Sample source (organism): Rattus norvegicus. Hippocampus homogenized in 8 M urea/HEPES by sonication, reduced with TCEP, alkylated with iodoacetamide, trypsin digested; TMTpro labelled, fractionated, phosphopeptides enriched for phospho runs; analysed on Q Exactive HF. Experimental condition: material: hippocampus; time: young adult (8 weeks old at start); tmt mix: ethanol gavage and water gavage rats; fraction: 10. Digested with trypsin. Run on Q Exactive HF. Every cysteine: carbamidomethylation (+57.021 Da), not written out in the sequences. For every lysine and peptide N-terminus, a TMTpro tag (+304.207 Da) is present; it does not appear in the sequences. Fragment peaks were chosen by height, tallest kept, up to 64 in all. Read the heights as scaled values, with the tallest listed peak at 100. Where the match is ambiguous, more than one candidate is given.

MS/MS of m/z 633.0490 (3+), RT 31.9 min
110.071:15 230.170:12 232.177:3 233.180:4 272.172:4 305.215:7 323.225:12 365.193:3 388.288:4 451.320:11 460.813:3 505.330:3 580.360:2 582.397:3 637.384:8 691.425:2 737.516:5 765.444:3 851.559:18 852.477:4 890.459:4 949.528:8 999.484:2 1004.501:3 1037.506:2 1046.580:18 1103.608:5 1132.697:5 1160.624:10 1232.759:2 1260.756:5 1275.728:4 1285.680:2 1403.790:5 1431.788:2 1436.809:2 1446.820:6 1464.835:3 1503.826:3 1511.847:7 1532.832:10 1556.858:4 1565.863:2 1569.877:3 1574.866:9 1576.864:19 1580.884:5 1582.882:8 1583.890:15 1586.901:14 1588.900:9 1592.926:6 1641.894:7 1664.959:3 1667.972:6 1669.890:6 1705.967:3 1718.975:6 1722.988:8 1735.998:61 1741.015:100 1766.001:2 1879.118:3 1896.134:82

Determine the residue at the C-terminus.
Lysine (K)

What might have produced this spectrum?
KGGPPSQGEK (99%)

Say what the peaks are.
305.215: tag ion
451.320: y(1)
580.360: y(2)
637.384: y(3)
737.516: b(1)
765.444: y(4)
851.559: b(3)
852.477: y(5)
949.528: y(6)
1046.580: y(7)
1103.608: y(8)
1132.697: b(6)
1160.624: y(9)
1232.759: a(7)
1260.756: b(7)
1446.820: b(9)

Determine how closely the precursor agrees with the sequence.
Calculation gives m/z 633.0490, hence an error of +0.1 ppm.

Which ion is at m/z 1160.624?
m/z 1160.624 is assigned as y(9), that is, the last 9 residues (GGPPSQGEK), charge 1+.

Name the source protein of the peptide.
Ribosome biogenesis regulatory protein homolog (Rrs1, A1A5P2), residues 324 to 333.

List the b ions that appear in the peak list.
b1, b3, b6, b7 and b9.